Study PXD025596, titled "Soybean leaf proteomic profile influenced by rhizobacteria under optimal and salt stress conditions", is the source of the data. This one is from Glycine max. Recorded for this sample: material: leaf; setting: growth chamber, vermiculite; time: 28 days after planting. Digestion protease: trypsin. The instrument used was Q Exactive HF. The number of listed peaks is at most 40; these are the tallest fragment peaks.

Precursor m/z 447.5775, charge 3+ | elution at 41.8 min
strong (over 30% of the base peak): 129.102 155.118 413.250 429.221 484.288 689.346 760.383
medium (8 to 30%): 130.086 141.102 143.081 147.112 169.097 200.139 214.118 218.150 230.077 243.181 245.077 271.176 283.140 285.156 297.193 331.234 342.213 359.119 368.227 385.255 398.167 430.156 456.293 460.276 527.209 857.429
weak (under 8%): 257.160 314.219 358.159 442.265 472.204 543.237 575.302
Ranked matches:
1. KAAAAAPANDELAK (very strong)
Elemental formula: C57H97N17O20
Mass error: +0.8 ppm
Bonds covered: 12 of 13
Neutral mass: 1339.711 Da
Interpreted peaks: 484.288 (b6), 413.250 (b5), 760.383 (y7), 129.102 (y1-H2O), 689.346 (y6), 429.221 (y8^2+), 141.102 (internal AP-CO), 285.156 (internal AAAA), 342.213 (b4), 218.150 (y2), 147.112 (y1), 359.119 (internal NDE), 214.118 (internal AAA), 857.429 (y8), 169.097 (internal AP), 331.234 (y3), 456.293 (a6), 271.176 (b3), 130.086 (y1-NH3), 460.276 (y4), 230.077 (internal ND), 385.255 (a5), 398.167 (internal PAND), 245.077 (internal DE), 200.139 (b2), 527.209 (internal PANDE), 243.181 (a3), 143.081 (internal AA), 430.156 (internal ANDE), 283.140 (internal PAN), 575.302 (y5), 358.159 (internal DEL), 314.219 (a4), 472.204 (internal NDEL), 442.265 (y4-H2O)